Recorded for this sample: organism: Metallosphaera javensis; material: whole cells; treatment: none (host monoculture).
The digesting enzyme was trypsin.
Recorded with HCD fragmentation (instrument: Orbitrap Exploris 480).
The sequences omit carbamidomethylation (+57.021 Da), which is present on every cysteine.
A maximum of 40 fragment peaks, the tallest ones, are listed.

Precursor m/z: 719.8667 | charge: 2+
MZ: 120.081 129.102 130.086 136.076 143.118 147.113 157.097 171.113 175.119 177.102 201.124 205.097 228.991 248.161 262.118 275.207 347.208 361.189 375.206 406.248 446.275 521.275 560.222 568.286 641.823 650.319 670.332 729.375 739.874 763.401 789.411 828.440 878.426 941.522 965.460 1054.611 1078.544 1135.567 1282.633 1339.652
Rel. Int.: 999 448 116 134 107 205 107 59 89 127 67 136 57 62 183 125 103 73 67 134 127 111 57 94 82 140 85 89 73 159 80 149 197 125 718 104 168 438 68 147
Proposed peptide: VGFGLSDIEDMKK
Match probability: 0.99
Theoretical neutral mass: 1437.7174 Da
Precursor mass error: +1.0 ppm
Share of listed intensity explained: 81%
Bonds covered: 12 of 12
Observed mass: 1437.719 Da
Residues the ladder does not order: none
Ion assignments:
ion	m/z
imm. F	120.081
a2+	129.102
y1-NH3+	130.086
GL-CO internal	143.118
y1+	147.113
b2+	157.097
GL internal	171.113
GF-CO internal	177.102
LS internal	201.124
GF internal	205.097
GFG internal	262.118
y2+	275.207
b4+	361.189
y3+	406.248
y4+	521.275
y10++	568.286
y11++	641.823
y5+	650.319
y12++	670.332
y6+	763.401
b8+	789.411
y7+	878.426
y8+	965.460
y9+	1078.544
y10+	1135.567
y11+	1282.633
y12+	1339.652